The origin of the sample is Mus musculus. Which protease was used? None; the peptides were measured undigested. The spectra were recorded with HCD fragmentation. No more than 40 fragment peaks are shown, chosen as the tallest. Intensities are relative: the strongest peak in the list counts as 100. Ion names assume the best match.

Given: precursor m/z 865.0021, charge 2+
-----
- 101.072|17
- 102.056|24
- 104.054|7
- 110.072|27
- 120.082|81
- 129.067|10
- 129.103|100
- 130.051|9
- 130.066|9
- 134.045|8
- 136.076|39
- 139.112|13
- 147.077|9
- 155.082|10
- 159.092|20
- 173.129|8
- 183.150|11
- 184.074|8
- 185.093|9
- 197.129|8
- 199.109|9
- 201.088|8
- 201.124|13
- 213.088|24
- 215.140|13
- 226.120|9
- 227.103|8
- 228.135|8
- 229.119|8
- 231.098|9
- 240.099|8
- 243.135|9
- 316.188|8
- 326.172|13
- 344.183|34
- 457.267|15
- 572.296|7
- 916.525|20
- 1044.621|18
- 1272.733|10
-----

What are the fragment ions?
147.077 -> y1, 916.525 -> y8, 1044.621 -> y9, 1272.733 -> y11, 130.051 -> b1, 231.098 -> b2, 344.183 -> b3, 457.267 -> b4, 572.296 -> b5, 129.067 -> y1-H2O, 228.135 -> y2-H2O, 229.119 -> y2-NH3, 213.088 -> b2-H2O, 326.172 -> b3-H2O, 102.056 -> a1, 316.188 -> a3, 101.072 -> immonium Q

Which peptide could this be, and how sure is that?
  [+42.0106]-STLLDIKSSVLRQVQ | 99%